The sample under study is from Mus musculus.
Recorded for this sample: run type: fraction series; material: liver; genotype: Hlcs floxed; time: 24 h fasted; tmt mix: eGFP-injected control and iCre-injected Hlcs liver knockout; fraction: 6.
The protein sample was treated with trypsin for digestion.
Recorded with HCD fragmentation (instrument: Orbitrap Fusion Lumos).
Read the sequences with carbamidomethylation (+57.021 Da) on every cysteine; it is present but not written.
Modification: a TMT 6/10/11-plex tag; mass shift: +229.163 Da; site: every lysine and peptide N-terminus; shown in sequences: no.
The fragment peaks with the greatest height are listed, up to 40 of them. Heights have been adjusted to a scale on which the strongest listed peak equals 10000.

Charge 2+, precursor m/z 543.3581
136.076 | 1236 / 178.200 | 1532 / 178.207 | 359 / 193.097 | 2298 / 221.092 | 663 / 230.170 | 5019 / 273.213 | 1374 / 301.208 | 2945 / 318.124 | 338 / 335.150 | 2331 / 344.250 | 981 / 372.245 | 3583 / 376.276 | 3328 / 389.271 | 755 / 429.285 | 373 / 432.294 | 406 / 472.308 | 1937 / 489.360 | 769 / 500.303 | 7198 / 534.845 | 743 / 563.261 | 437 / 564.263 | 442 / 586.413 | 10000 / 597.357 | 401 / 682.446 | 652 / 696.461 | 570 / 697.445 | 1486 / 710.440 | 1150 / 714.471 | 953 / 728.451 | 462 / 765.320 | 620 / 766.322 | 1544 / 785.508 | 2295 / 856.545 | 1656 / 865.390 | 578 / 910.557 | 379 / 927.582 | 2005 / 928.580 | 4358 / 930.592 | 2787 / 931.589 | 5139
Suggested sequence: AGAAPLK 50%; else AAGAPLK 35%; else something unlisted 15%
These differ by one swap of neighbours.
Fragment assignments for the first candidate: 230.170 = cleaved tag; 273.213 = a1; 301.208 = b1; 376.276 = y1; 472.308 = a4; 489.360 = y2; 500.303 = b4; 534.845 = parent-NH3++; 586.413 = y3; 597.357 = b5; 682.446 = a6; 710.440 = b6; 785.508 = y6